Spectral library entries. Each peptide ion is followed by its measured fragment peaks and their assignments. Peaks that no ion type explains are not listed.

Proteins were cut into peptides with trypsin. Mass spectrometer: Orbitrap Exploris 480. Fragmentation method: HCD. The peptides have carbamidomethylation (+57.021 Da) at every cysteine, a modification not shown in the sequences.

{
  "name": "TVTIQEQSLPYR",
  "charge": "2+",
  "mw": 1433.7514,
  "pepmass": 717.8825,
  "peak_mz": [101.0708, 102.0547, 136.0756, 173.1282, 175.1186, 187.1438, 201.1230, 215.1385, 216.0975, 284.1602, 302.1724, 397.2452, 435.2346, 501.7536, 548.3218, 635.3524, 763.4089, 892.4509, 1003.4800, 1020.5098, 1133.5930, 1234.6410],
  "y": [16, 9, 22, 80, 15, 29, 48, 17, 11, 32, 35, 13, 58, 12, 12, 26, 29, 59, 68, 100, 29, 66],
  "ion": ["Q immonium", "E immonium", "Y immonium", "a2", "y1", "TI-CO internal", "b2", "TI internal", "QS internal", "b3-H2O", "b3", "b4-H2O", "y3", "y8-H2O²⁺", "y4", "y5", "y6", "y7", "y8-NH3", "y8", "y9", "y10"]
}
Conf.: 99%

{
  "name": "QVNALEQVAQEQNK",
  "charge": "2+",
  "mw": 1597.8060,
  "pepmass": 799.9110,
  "peak_mz": [101.0707, 129.1020, 147.1125, 186.0869, 200.1389, 210.1234, 211.1070, 214.1184, 228.1338, 261.1560, 299.1711, 324.1657, 325.1497, 342.1767, 372.1885, 389.2139, 395.2032, 396.1870, 413.2133, 500.2471, 508.2880, 509.2711, 518.2563, 526.2996, 629.2898, 638.3139, 646.3144, 655.3415, 700.3270, 717.3516, 765.3872, 766.3787, 790.9037, 816.4194, 864.4565, 865.4438, 927.4513, 944.4777, 1055.5081, 1056.4998, 1073.5215, 1186.6039, 1257.6423, 1354.6591, 1371.6846],
  "y": [25, 25, 17, 8, 79, 12, 13, 12, 41, 19, 10, 11, 55, 21, 8, 13, 14, 75, 26, 7, 7, 29, 29, 10, 11, 15, 26, 13, 9, 86, 8, 8, 87, 43, 9, 14, 24, 48, 11, 12, 100, 52, 26, 9, 68],
  "ion": ["a1", "y1-H2O", "y1", "NA internal", "a2", "b2-H2O", "b2-NH3", "VN internal", "b2", "y2", "NAL internal", "b3-H2O", "b3-NH3", "b3", "y3-NH3", "y3", "b4-H2O", "b4-NH3", "b4", "y4-H2O", "b5-H2O", "b5-NH3", "y4", "b5", "y5-NH3", "b6-NH3", "y5", "b6", "y6-NH3", "y6", "b7-H2O", "b7-NH3", "p-H2O²⁺", "y7", "b8-H2O", "b8-NH3", "y8-NH3", "y8", "y9-H2O", "y9-NH3", "y9", "y10", "y11", "y12-NH3", "y12"]
}
Conf.: 99%

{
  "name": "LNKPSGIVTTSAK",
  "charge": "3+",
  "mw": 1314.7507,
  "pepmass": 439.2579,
  "peak_mz": [129.1021, 130.0865, 147.1124, 200.1389, 218.1497, 228.1335, 305.1828, 406.2289, 507.2768, 544.8220, 597.3337, 606.3460, 710.4183, 960.5321],
  "y": [100, 6, 12, 15, 11, 2, 5, 5, 17, 2, 5, 11, 7, 8],
  "ion": ["y1-H2O", "y1-NH3", "y1", "a2", "y2", "b2", "y3", "y4", "y5", "y11²⁺", "b6", "y6", "b7", "y10"]
}
Conf.: 99%

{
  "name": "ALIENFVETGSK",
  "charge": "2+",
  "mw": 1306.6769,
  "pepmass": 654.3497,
  "peak_mz": [102.0549, 120.0806, 129.1021, 147.1125, 157.1333, 185.1284, 201.1230, 215.1394, 229.1165, 243.1331, 244.0929, 291.1660, 298.2122, 357.1758, 392.2140, 521.2552, 620.3254, 767.3925, 864.4072, 881.4348, 992.4756, 1010.4779, 1123.5614],
  "y": [17, 70, 35, 21, 82, 77, 24, 20, 8, 24, 11, 11, 15, 9, 26, 30, 35, 30, 8, 74, 21, 100, 52],
  "ion": ["E immonium", "F immonium", "y1-H2O", "y1", "a2", "b2", "VE-CO internal", "IE-CO internal", "VE internal", "IE internal", "EN internal", "y3", "b3", "IEN internal", "y4", "y5", "y6", "y7", "y8-NH3", "y8", "y9-H2O", "y9", "y10"]
}
Conf.: 90%

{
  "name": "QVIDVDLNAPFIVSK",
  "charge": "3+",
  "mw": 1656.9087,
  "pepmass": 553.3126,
  "peak_mz": [101.0709, 120.0806, 129.1021, 130.0864, 147.1125, 200.1393, 215.1392, 228.1339, 234.1445, 245.1283, 333.2157, 341.2174, 345.7115, 358.2138, 438.2345, 439.2184, 443.2096, 456.2459, 593.3682, 652.3319, 670.3398, 690.4178, 761.4595, 783.4164, 875.5021],
  "y": [10, 100, 32, 10, 19, 14, 7, 20, 11, 16, 10, 11, 26, 11, 7, 9, 8, 8, 11, 13, 32, 60, 16, 9, 12],
  "ion": ["a1", "F immonium", "y1-H2O", "y1-NH3", "y1", "a2", "y4-NH3²⁺", "b2", "y2", "PF internal", "y3", "b3", "y6²⁺", "PFI internal", "b4-H2O", "b4-NH3", "IDVD internal", "b4", "y5", "b6-H2O", "b6", "y6", "y7", "b7", "y8"]
}
Conf.: 99%